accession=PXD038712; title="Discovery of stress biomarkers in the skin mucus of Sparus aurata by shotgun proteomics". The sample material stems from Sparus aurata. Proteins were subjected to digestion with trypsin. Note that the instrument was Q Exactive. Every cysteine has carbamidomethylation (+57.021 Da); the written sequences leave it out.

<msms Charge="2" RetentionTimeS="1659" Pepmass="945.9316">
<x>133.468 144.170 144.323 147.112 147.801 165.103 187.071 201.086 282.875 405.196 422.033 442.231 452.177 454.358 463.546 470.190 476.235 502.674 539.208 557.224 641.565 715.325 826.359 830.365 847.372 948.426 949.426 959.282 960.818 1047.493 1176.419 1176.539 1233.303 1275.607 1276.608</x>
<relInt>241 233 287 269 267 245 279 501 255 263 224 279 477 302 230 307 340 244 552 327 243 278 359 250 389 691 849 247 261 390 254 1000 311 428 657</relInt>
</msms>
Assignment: EAEGTQVEVTNEQAEEK, very strong
Molecular formula: C76H123N21O35
Theoretical neutral mass: 1889.8490 Da
Matched intensity: 48%
Species: Sparus aurata
Neutral mass: 1889.849 Da
Peak annotations: 147.112 y_1 +K | 405.196 y_3 +EE | 476.235 y_4 +A | 847.372 y_7 +NEQ | 948.426 y_8 +T | 1047.493 y_9 +V | 1176.539 y_10 +E | 1275.607 y_11 +V | 201.086 b_2 +EA | 715.325 b_7 | 470.190 b_5-H2O | 826.359 b_8-H2O | 187.071 int(EG) | 1276.608 y_11 M+1